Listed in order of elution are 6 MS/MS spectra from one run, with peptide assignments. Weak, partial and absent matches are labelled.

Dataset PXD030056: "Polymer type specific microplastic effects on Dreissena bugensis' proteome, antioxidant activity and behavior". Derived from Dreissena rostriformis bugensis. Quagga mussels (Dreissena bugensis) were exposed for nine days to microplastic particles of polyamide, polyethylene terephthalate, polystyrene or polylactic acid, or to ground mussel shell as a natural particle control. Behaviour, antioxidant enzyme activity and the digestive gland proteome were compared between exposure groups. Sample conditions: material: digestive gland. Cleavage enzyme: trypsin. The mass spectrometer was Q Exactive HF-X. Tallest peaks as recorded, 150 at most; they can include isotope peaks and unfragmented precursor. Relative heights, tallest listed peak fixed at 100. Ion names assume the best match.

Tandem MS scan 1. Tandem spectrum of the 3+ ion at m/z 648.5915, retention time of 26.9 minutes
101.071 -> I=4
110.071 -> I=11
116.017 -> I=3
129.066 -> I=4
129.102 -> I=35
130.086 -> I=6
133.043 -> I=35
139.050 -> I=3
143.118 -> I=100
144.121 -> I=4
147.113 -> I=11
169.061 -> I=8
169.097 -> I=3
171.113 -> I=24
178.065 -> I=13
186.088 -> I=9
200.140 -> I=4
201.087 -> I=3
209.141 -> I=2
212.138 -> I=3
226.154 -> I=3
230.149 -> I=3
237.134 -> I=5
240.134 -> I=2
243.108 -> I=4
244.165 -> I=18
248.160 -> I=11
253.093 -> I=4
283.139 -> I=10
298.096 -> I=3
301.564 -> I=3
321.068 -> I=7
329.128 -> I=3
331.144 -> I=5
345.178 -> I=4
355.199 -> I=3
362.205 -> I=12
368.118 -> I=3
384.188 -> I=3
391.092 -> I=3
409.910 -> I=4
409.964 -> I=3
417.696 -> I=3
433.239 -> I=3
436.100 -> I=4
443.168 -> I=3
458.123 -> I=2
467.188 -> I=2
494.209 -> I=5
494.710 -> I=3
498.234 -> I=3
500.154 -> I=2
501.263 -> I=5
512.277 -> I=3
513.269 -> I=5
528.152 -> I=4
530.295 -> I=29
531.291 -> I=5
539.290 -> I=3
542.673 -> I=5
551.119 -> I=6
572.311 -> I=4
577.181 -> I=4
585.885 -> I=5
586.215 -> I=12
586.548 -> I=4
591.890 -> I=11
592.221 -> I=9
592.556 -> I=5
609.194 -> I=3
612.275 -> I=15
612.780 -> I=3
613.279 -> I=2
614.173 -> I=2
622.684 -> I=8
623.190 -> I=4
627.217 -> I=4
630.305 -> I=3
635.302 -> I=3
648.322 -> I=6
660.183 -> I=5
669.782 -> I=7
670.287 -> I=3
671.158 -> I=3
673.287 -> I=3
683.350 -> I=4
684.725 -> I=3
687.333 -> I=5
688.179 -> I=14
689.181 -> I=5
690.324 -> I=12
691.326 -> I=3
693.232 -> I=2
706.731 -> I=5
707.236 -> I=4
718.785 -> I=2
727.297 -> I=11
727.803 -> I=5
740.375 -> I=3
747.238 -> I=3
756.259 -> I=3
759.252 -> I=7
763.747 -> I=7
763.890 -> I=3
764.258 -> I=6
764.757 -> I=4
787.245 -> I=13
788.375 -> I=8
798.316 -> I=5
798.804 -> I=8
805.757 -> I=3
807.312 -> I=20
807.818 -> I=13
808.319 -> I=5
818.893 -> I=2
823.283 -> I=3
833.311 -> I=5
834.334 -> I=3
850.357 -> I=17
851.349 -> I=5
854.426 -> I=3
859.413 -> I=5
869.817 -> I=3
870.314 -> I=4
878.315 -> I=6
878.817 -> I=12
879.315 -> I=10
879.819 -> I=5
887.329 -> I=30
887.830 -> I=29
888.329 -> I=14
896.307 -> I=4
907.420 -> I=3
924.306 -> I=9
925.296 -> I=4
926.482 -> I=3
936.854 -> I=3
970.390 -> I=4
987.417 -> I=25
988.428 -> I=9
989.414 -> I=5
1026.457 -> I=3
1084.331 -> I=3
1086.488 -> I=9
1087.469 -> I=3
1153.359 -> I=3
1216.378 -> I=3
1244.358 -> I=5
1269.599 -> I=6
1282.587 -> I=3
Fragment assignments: 147.11 = y1 +K | 248.16 = y2 +T | 362.21 = y3 +N | 433.24 = y4 +A | 530.30 = y5 +P | 690.32 = y6 +C(+57.02) | 850.36 = y7 +C(+57.02) | 987.42 = y8 +H | 494.21 = y8^2+ | 1086.49 = y9 +V | 612.28 = y10^2+ +H | 669.78 = y11^2+ +D | 727.30 = y12^2+ +D | 807.31 = y13^2+ +C(+57.02) | 887.33 = y14^2+ +C(+57.02) | 591.89 = y14^3+ | 936.85 = y15^2+ +V | 171.11 = b2 +AV | 331.14 = b3 +C(+57.02) | 756.26 = b12^2+ | 129.10 = y1-H2O | 130.09 = y1-NH3 | 230.15 = y2-H2O | 345.18 = y3-NH3 | 512.28 = y5-H2O | 513.27 = y5-NH3 | 673.29 = y6-NH3 | 970.39 = y8-NH3 | 718.79 = y12-NH3^2+ | 798.32 = y13-H2O^2+ | 798.80 = y13-NH3^2+ | 878.32 = y14-H2O^2+ | 878.82 = y14-NH3^2+ | 143.12 = a2 | 169.10 = internal-PA | 186.09 = internal-AN | 209.14 = internal-HV-CO | 237.13 = internal-HV | 253.09 = internal-DH | 283.14 = internal-PAN | 298.10 = internal-HC(+57.02) | 321.07 = internal-C(+57.02)C(+57.02) | 329.13 = internal-C(+57.02)PA | 368.12 = internal-DDH | 384.19 = internal-PANT | 391.09 = internal-C(+57.02)DD | 443.17 = internal-C(+57.02)PAN | 467.19 = internal-DDHV | 528.15 = internal-C(+57.02)DDH | 551.12 = internal-C(+57.02)C(+57.02)DD | 110.07 = imm H | 133.04 = imm C(cam) | 144.12 = a2 iso1 | 494.71 = y8^2+ iso1 | 592.22 = y14^3+ iso1 | 592.56 = y14^3+ iso2 | 612.78 = y10^2+ iso1 | 613.28 = y10^2+ iso2 | 670.29 = y11^2+ iso1 | 691.33 = y6 iso1 | 727.80 = y12^2+ iso1 | 807.82 = y13^2+ iso1 | 808.32 = y13^2+ iso2 | 879.32 = y14-NH3^2+ iso1 | 879.82 = y14-NH3^2+ iso2 | 887.83 = y14^2+ iso1 | 888.33 = y14^2+ iso2 | 988.43 = y8 iso1
Top hit: AVC(+57.02)C(+57.02)DDHVHC(+57.02)C(+57.02)PANTK
Match confidence: likely

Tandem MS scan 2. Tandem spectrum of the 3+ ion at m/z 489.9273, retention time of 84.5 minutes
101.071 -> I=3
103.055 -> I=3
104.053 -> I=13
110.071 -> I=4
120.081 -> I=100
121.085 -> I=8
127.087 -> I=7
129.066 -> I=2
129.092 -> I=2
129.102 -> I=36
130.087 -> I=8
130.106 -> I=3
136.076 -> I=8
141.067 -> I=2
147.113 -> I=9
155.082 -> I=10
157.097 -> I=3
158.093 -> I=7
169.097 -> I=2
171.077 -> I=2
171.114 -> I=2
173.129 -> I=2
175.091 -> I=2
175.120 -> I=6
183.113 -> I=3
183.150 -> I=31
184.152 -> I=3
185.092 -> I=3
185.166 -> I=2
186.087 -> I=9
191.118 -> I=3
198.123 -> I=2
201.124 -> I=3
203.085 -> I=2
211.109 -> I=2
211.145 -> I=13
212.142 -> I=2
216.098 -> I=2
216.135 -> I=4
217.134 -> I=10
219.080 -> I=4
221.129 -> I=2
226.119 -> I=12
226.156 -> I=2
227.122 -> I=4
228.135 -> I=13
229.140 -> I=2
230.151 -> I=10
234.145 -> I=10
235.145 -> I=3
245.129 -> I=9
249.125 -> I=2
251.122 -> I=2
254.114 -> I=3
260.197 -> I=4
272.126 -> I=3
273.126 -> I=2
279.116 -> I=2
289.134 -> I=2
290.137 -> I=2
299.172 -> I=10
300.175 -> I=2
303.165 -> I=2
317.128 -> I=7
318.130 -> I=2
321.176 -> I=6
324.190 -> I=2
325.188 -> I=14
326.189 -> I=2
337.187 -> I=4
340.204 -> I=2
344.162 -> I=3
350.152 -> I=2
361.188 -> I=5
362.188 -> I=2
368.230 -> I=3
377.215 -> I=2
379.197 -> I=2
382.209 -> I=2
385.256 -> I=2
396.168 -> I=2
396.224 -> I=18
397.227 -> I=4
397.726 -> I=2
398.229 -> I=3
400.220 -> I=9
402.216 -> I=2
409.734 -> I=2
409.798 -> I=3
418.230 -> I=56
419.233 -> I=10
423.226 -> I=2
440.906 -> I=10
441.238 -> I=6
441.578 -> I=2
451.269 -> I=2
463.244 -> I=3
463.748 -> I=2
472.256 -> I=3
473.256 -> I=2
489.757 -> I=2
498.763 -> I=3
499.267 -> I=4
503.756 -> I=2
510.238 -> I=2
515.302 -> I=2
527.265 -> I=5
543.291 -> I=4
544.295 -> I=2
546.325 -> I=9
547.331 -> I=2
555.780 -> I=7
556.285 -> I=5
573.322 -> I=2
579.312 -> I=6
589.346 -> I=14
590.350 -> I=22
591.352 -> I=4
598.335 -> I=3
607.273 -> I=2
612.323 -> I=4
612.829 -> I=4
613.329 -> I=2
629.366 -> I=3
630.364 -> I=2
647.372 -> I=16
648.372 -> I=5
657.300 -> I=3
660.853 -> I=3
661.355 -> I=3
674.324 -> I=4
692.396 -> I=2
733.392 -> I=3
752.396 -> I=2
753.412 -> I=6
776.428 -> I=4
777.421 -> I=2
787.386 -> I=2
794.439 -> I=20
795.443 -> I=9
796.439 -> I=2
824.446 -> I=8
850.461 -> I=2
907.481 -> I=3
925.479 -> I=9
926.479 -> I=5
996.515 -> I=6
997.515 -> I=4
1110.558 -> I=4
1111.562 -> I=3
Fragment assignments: 147.11 = y1 +K | 234.15 = y2 +S | 321.18 = y3 +S | 418.23 = y4 +P | 647.37 = y6 +SK(+14.02) | 324.19 = y6^2+ | 794.44 = y7 +F | 925.48 = y8 +M | 463.24 = y8^2+ | 996.52 = y9 +A | 498.76 = y9^2+ | 1110.56 = y10 +N | 555.78 = y10^2+ | 612.32 = y11^2+ +L | 660.85 = y12^2+ +P | 440.91 = y12^3+ | 245.13 = b2 +FP | 472.26 = b4 +LN | 543.29 = b5 +A | 674.32 = b6 +M | 129.10 = y1-H2O | 130.09 = y1-NH3 | 216.14 = y2-H2O | 303.17 = y3-H2O | 400.22 = y4-H2O | 629.37 = y6-H2O | 776.43 = y7-H2O | 777.42 = y7-NH3 | 907.48 = y8-H2O | 340.20 = b3-H2O | 657.30 = b6-NH3 | 217.13 = a2 | 157.10 = internal-PS-CO | 158.09 = internal-NA-CO | 175.09 = internal-AM-CO | 183.15 = internal-PL-CO | 185.09 = internal-PS | 186.09 = internal-NA | 203.09 = internal-AM | 211.15 = internal-PL | 228.14 = internal-LN | 230.15 = internal-SK(+14.02) | 251.12 = internal-MF-CO | 254.11 = internal-PSS-H2O | 272.13 = internal-PSS | 279.12 = internal-MF | 299.17 = internal-LNA | 317.13 = internal-NAM | 325.19 = internal-PLN | 350.15 = internal-AMF | 377.22 = internal-FSK(+14.02) | 396.22 = internal-PLNA | 527.27 = internal-PLNAM | 104.05 = imm M | 120.08 = imm F | 121.09 = imm F iso1 | 130.11 = y1-H2O iso1 | 184.15 = internal-PL-CO iso1 | 229.14 = internal-LN iso1 | 300.18 = internal-LNA iso1 | 318.13 = internal-NAM iso1 | 326.19 = internal-PLN iso1 | 397.23 = internal-PLNA iso1 | 419.23 = y4 iso1 | 441.24 = y12^3+ iso1 | 463.75 = y8^2+ iso1 | 473.26 = b4 iso1 | 544.30 = b5 iso1 | 556.29 = y10^2+ iso1 | 612.83 = y11^2+ iso1 | 613.33 = y11^2+ iso2 | 630.36 = y6-H2O iso1 | 648.37 = y6 iso1 | 661.36 = y12^2+ iso1 | 795.44 = y7 iso1 | 926.48 = y8 iso1 | 997.52 = y9 iso1 | 1111.56 = y10 iso1
Top hit: FPLNAMFSK(+14.02)PSSK
Match confidence: possible

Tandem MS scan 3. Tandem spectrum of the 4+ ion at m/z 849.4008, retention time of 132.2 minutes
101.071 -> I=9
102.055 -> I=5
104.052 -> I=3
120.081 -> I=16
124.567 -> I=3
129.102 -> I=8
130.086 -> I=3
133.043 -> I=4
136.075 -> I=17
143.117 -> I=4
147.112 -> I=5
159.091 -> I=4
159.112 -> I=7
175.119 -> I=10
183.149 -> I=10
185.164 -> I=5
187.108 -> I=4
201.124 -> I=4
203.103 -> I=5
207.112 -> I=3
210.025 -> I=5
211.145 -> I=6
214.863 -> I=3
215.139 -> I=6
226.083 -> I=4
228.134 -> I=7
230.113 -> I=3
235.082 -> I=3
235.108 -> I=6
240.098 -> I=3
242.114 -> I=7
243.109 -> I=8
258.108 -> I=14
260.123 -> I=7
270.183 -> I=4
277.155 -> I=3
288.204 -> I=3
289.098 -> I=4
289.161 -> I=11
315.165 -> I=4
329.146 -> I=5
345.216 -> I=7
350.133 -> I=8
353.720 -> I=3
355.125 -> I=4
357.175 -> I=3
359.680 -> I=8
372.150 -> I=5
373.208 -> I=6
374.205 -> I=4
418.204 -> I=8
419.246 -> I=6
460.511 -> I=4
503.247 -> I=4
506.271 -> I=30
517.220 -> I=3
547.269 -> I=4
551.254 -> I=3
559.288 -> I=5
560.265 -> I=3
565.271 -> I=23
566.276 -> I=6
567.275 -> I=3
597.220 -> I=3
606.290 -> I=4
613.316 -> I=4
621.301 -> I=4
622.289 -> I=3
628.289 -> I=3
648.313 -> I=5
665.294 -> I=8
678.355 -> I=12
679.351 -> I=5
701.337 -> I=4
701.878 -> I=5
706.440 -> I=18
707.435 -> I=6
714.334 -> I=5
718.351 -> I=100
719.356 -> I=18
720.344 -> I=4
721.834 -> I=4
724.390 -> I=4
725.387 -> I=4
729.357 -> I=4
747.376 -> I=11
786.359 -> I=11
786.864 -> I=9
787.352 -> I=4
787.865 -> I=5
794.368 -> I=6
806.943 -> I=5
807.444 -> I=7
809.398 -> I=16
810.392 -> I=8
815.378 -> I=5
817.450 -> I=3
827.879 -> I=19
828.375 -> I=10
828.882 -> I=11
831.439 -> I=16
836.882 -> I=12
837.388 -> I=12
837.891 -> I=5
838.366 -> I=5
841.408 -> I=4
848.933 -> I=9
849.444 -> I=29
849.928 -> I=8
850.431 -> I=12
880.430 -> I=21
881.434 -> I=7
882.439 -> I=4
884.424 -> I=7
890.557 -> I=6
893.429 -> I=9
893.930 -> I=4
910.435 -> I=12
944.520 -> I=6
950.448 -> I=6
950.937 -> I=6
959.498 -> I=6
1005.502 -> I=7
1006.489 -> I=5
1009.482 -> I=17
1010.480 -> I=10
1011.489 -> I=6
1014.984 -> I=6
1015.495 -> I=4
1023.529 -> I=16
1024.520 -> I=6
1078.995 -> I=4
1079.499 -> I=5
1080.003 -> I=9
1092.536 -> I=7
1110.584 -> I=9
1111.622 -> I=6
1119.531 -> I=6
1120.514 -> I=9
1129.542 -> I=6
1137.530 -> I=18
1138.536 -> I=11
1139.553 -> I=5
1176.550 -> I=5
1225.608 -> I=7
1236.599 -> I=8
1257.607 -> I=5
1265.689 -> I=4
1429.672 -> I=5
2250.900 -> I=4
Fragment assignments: 175.12 = y1 +R | 289.16 = y2 +N | 418.20 = y3 +E | 565.27 = y4 +F | 678.36 = y5 +I | 809.40 = y6 +M | 880.43 = y7 +A | 1009.48 = y8 +E | 1137.53 = y9 +Q | 1236.60 = y10 +V | 187.11 = b2 +SV | 315.17 = b3 +Q | 606.29 = b5 +QY | 831.44 = b7 +KP | 665.29 = b11^2+ | 721.83 = b12^2+ +L | 786.36 = b13^2+ +E | 836.88 = b14^2+ +T | 893.43 = b15^2+ +I | 950.45 = b16^2+ +N | 1079.00 = b18^2+ +QE | 1119.53 = y9-H2O | 1120.51 = y9-NH3 | 560.27 = y9-H2O^2+ | 827.88 = b14-H2O^2+ | 884.42 = b15-H2O^2+ | 159.11 = a2 | 329.15 = internal-QEA | 357.18 = internal-QEV | 372.15 = internal-NQE | 101.07 = imm Q | 102.06 = imm E | 104.05 = imm M | 120.08 = imm F | 136.08 = imm Y | 566.28 = y4 iso1 | 567.28 = y4 iso2 | 786.86 = b13^2+ iso1 | 828.38 = b14-H2O^2+ iso1 | 828.88 = b14-H2O^2+ iso2 | 837.39 = b14^2+ iso1 | 837.89 = b14^2+ iso2 | 881.43 = y7 iso1 | 882.44 = y7 iso2 | 893.93 = b15^2+ iso1 | 1010.48 = y8 iso1 | 1011.49 = y8 iso2 | 1079.50 = b18^2+ iso1 | 1080.00 = b18^2+ iso2 | 1138.54 = y9 iso1
Top hit: SVQQYKPHMDDLETINQEVQEAMIFENR isolated at M+2
Match confidence: likely
Next best: SVQQYKPHMDDLETIN(+0.98)QEVQEAMIFENR isolated at M+1 - unlikely

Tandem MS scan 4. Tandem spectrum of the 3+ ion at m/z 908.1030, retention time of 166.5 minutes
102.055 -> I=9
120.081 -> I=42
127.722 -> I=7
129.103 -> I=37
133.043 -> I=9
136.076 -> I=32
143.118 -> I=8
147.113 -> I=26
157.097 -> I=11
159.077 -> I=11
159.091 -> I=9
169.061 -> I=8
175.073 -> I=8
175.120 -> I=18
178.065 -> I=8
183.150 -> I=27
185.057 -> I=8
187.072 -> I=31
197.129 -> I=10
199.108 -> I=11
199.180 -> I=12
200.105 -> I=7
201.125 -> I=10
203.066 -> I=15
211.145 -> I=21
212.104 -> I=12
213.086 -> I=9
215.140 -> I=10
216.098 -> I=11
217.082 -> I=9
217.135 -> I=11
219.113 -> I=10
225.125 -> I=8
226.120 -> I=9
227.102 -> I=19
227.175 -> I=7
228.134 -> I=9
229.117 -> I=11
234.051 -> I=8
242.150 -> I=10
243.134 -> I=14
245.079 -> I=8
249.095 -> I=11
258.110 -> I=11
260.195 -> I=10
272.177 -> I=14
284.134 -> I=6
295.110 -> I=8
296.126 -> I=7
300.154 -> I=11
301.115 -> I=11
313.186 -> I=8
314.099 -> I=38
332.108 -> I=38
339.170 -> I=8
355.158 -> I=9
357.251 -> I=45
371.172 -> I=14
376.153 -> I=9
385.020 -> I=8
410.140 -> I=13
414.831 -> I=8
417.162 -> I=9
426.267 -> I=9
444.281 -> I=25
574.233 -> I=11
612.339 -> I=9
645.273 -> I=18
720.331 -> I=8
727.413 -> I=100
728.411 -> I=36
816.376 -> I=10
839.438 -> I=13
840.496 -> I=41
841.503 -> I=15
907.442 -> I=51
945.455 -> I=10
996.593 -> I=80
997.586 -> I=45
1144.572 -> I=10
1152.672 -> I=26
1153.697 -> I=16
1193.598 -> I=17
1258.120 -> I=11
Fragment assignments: 147.11 = y1 +K | 260.20 = y2 +L | 357.25 = y3 +P | 444.28 = y4 +S | 727.41 = y6 +PW | 840.50 = y7 +L | 996.59 = y9 +GV | 203.07 = b2 +DS | 332.11 = b3 +E | 574.23 = b5 +LE | 645.27 = b6 +A | 129.10 = y1-H2O | 426.27 = y4-H2O | 185.06 = b2-H2O | 314.10 = b3-H2O | 175.07 = a2 | 907.44 = precursor^3+ | 157.10 = internal-GV | 159.08 = internal-EG-CO | 169.06 = internal-EG-H2O | 183.15 = internal-LP-CO | 187.07 = internal-EG | 211.15 = internal-LP | 215.14 = internal-EL-CO | 217.08 = internal-SE | 219.11 = internal-AF | 225.13 = internal-EL-H2O | 228.13 = internal-GIG | 243.13 = internal-EL | 245.08 = internal-N(+0.98)E | 300.15 = internal-EGI | 371.17 = internal-PWS | 102.06 = imm E | 120.08 = imm F | 133.04 = imm C(cam) | 159.09 = imm W | 728.41 = y6 iso1 | 841.50 = y7 iso1
Top hit: DSELEAFMVC(+57.02)QN(+0.98)EGIGVLPWSPLK isolated at M+2
Match confidence: likely
Next best: DSELEAFMVC(+57.02)Q(+0.98)NEGIGVLPWSPLK isolated at M+2 - unlikely

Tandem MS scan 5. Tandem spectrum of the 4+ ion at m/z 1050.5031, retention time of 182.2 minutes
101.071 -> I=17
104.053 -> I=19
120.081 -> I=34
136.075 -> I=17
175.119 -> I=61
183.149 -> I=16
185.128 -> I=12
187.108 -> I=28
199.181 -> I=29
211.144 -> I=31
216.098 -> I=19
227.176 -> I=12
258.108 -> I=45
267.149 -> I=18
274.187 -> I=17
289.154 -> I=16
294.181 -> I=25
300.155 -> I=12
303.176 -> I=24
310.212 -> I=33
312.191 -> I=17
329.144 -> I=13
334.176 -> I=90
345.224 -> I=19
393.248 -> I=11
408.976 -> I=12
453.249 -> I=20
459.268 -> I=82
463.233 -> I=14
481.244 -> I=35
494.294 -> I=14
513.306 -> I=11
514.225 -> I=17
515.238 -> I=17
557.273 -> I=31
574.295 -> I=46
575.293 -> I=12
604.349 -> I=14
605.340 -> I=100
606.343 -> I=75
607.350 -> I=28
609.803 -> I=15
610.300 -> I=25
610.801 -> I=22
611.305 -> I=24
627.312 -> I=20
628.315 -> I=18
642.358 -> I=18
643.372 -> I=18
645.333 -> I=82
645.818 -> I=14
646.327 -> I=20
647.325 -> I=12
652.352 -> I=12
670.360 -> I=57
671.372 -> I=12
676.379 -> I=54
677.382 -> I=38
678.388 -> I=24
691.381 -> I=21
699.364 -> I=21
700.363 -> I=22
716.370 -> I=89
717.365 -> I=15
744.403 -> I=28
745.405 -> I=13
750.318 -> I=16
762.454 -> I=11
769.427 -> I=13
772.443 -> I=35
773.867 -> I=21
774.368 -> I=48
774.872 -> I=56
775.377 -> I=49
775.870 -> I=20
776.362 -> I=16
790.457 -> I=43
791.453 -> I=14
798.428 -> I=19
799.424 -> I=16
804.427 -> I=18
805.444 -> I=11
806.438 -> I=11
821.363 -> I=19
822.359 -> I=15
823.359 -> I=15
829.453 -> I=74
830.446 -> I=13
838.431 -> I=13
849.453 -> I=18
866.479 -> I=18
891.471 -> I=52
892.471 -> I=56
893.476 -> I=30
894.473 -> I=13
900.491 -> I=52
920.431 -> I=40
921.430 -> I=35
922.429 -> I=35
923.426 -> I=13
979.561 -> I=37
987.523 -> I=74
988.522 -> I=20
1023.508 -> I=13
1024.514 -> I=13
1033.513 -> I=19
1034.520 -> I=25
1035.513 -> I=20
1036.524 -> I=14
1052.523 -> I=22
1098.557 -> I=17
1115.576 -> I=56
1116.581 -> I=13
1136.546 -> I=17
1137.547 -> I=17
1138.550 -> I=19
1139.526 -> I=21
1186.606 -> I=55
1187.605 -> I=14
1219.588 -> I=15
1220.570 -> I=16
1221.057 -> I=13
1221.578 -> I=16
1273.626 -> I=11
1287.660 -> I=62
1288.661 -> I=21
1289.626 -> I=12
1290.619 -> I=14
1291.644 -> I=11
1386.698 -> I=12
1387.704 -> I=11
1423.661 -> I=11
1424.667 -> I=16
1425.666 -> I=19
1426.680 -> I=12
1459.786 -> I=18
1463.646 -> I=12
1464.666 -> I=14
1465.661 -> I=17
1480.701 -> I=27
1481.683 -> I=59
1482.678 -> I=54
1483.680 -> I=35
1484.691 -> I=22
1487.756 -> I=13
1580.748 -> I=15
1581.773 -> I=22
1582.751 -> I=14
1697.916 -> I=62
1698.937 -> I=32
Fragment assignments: 175.12 = y1 +R | 274.19 = y2 +V | 345.22 = y3 +A | 605.34 = y5 +PY | 303.18 = y5^2+ | 676.38 = y6 +A | 804.43 = y7 +Q | 891.47 = y8 +S | 1136.55 = y10 +NM | 1423.66 = y13 +GTE | 1480.70 = y14 +G | 1033.51 = b10 | 1289.63 = b13 +NAA | 1463.65 = y14-NH3 | 101.07 = imm Q | 104.05 = imm M | 120.08 = imm F | 136.08 = imm Y | 606.34 = y5 iso1 | 607.35 = y5 iso2 | 677.38 = y6 iso1 | 678.39 = y6 iso2 | 892.47 = y8 iso1 | 893.48 = y8 iso2 | 894.47 = y8 iso3 | 1137.55 = y10 iso1 | 1138.55 = y10 iso2 | 1290.62 = b13 iso1 | 1424.67 = y13 iso1 | 1425.67 = y13 iso2 | 1426.68 = y13 iso3
Top hit: LC(+71.04)GSGFQAVVNAAQEMMLGESQIALVGGTENMSQAPYAVR
Match confidence: unlikely

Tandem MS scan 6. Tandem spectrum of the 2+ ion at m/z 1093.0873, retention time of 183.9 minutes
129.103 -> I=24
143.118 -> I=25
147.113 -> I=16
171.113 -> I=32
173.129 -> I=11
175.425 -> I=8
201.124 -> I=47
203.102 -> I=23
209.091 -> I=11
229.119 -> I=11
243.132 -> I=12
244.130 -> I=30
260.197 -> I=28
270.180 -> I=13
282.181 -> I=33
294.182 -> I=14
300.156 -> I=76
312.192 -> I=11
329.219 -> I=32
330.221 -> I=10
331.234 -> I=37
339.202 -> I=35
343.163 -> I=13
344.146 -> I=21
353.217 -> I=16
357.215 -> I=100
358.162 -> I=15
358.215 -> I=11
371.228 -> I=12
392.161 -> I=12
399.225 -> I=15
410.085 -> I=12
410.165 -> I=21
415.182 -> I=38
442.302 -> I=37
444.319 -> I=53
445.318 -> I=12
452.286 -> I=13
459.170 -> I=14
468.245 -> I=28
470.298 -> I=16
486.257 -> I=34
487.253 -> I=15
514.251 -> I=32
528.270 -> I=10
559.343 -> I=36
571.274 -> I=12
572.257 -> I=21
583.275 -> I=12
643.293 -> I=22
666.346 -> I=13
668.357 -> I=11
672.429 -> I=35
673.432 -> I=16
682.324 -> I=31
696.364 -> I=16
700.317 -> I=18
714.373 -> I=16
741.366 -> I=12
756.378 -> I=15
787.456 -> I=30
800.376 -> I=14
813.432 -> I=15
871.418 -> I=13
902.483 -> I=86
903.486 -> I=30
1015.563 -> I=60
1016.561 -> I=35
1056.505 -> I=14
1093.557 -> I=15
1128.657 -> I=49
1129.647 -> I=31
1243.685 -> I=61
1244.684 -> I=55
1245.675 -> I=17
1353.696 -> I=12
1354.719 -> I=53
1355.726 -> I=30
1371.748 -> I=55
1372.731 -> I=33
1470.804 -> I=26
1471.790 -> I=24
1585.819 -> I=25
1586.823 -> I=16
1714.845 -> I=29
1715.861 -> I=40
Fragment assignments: 147.11 = y1 +K | 260.20 = y2 +L | 331.23 = y3 +A | 444.32 = y4 +I | 559.34 = y5 +D | 672.43 = y6 +L | 787.46 = y7 +D | 902.48 = y8 +D | 1015.56 = y9 +I | 1128.66 = y10 +L | 1243.69 = y11 +D | 1371.75 = y12 +Q | 1470.80 = y13 +V | 1585.82 = y14 +D | 1714.85 = y15 +E | 201.12 = b2 +LS | 357.22 = b4 +VG | 470.30 = b5 +I | 714.37 = b7 +ED | 813.43 = b8 +V | 1056.51 = b10 +QD | 129.10 = y1-H2O | 1354.72 = y12-NH3 | 282.18 = b3-H2O | 339.20 = b4-H2O | 452.29 = b5-H2O | 696.36 = b7-H2O | 173.13 = a2 | 329.22 = a4 | 442.30 = a5 | 143.12 = internal-GI-CO | 171.11 = internal-GI | 229.12 = internal-DL | 243.13 = internal-IE | 244.13 = internal-SVG | 270.18 = internal-VGI | 300.16 = internal-GIE | 343.16 = internal-DVQ | 344.15 = internal-EDV | 358.16 = internal-IED | 399.23 = internal-VGIE | 415.18 = internal-GIED | 459.17 = internal-DDLD | 330.22 = a4 iso1 | 358.22 = b4 iso1 | 673.43 = y6 iso1 | 903.49 = y8 iso1 | 1016.56 = y9 iso1 | 1244.68 = y11 iso1 | 1355.73 = y12-NH3 iso1 | 1586.82 = y14 iso1 | 1715.86 = y15 iso1
Top hit: LSVGIEDVQDLIDDLDIALK isolated at M+1
Match confidence: confident
Modifications: none
Bond coverage: 17 of 19